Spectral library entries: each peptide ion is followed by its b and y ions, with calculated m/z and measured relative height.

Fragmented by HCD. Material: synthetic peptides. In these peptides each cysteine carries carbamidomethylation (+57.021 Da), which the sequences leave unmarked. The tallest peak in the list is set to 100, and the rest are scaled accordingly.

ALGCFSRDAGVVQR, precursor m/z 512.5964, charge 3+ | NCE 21
185.128/12 [b2]
242.150/2 [b3]
402.181/1 [b4]
402.246/4 [y3]
489.727/2 [b9 2+]
494.270/4 [y9 2+]
518.237/1 [b10 2+]
558.336/4 [y5]
567.804/9 [y10 2+]
647.820/6 [y11 2+]
676.330/100 [y12 2+]
732.872/3 [y13 2+]

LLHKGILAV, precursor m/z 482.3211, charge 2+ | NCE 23
118.086/19 [y1]
189.123/33 [y2]
227.175/20 [b2]
302.207/5 [y3]
364.234/11 [b3]
369.237/73 [y7 2+]
388.263/24 [b7 2+]
423.782/100 [b8 2+]
425.779/24 [y8 2+]
492.329/5 [b4]
549.351/8 [b5]
600.408/10 [y6]
662.435/19 [b6]
737.467/58 [y7]
775.519/40 [b7]
846.556/25 [b8]
850.551/4 [y8]

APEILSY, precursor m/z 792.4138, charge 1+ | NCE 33
169.097/24 [b2]
182.081/3 [y1]
269.113/10 [y2]
298.140/100 [b3]
382.197/2 [y3]
411.224/55 [b4]
495.281/1 [y4]
524.308/14 [b5]
611.340/3 [b6]
721.377/3 [y6]

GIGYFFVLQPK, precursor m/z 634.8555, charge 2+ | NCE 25
147.113/2 [y1]
171.113/35 [b2]
228.134/26 [b3]
244.166/48 [y2]
372.224/22 [y3]
391.198/16 [b4]
439.760/10 [y7 2+]
485.308/24 [y4]
521.292/4 [y8 2+]
538.266/10 [b5]
549.803/2 [y9 2+]
584.377/29 [y5]
606.345/1 [y10 2+]
685.334/4 [b6]
731.445/77 [y6]
784.403/8 [b7]
878.513/100 [y7]
897.487/6 [b8]
1025.546/7 [b9]
1041.577/12 [y8]
1098.598/76 [y9]

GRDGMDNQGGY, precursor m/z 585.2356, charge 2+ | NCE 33
182.081/100 [y1]
214.130/8 [b2]
239.103/49 [y2]
296.124/14 [y3]
329.157/13 [b3]
373.648/15 [b7 2+]
386.178/4 [b4]
424.183/5 [y4]
437.677/5 [b8 2+]
466.188/9 [b9 2+]
517.219/22 [b5]
632.246/59 [b6]
746.289/49 [b7]
874.347/52 [b8]
931.369/41 [b9]
988.390/40 [b10]

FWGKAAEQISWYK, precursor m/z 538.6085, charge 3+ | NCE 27
147.113/5 [y1]
310.176/8 [y2]
334.155/17 [b2]
395.698/1 [b7 2+]
459.727/5 [b8 2+]
496.255/5 [y3]
583.287/28 [y4]
612.325/4 [y10 2+]
640.835/100 [y11 2+]
661.346/2 [b6]
696.372/15 [y5]
733.875/48 [y12 2+]
790.388/4 [b7]
824.430/7 [y6]
918.447/8 [b8]
953.473/5 [y7]
1024.510/6 [y8]
1095.547/12 [y9]

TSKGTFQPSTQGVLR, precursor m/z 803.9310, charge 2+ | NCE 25
175.119/6 [y1]
288.203/2 [y2]
317.182/6 [b3]
374.203/5 [b4]
444.293/6 [y4]
475.251/10 [b5]
572.352/2 [y5]
622.320/10 [b6]
673.399/2 [y6]
709.891/48 [y13 2+]
750.378/37 [b7]
753.407/8 [y14 2+]
760.431/2 [y7]
857.484/100 [y8]
985.543/24 [y9]
1132.611/20 [y10]
1163.569/2 [b11]
1233.659/10 [y11]
1290.680/39 [y12]
1319.659/1 [b13]
1432.743/5 [b14]